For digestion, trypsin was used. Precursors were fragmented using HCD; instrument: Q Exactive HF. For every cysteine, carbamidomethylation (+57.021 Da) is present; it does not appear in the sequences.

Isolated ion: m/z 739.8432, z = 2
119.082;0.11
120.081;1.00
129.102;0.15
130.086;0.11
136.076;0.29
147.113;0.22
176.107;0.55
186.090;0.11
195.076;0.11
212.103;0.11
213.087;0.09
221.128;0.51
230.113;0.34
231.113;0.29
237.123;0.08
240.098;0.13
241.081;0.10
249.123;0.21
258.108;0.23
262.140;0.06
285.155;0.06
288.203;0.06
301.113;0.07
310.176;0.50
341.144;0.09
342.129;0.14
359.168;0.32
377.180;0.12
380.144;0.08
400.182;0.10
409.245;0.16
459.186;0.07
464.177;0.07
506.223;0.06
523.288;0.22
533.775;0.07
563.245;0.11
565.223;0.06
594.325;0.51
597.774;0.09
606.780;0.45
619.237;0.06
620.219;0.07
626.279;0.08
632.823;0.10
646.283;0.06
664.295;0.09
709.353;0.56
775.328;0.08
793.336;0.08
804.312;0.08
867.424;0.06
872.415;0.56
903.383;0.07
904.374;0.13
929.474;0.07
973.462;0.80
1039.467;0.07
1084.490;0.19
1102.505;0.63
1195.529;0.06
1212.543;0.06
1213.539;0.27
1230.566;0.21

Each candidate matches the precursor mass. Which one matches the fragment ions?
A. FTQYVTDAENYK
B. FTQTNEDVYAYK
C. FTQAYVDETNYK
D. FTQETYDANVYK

D fits best.

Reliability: 99%
Marked peaks: {"120.081": "imm(F)", "129.102": "y1-18", "130.086": "y1-17", "136.076": "imm(Y)", "147.113": "y1", "212.103": "internal TQ-18", "221.128": "a2", "230.113": "internal TQ", "231.113": "b2-18", "240.098": "internal QE-18", "249.123": "b2", "258.108": "internal QE", "285.155": "internal ANV", "301.113": "internal DAN", "310.176": "y2", "359.168": "b3-18", "377.180": "b3", "380.144": "internal TYD", "400.182": "internal DANV", "409.245": "y3", "464.177": "internal YDAN", "506.223": "b4", "523.288": "y4", "594.325": "y5", "606.780": "y10-18^2", "709.353": "y6", "872.415": "y7", "973.462": "y8", "1084.490": "y9-18", "1102.505": "y9", "1212.543": "y10-18", "1213.539": "y10-17", "1230.566": "y10"}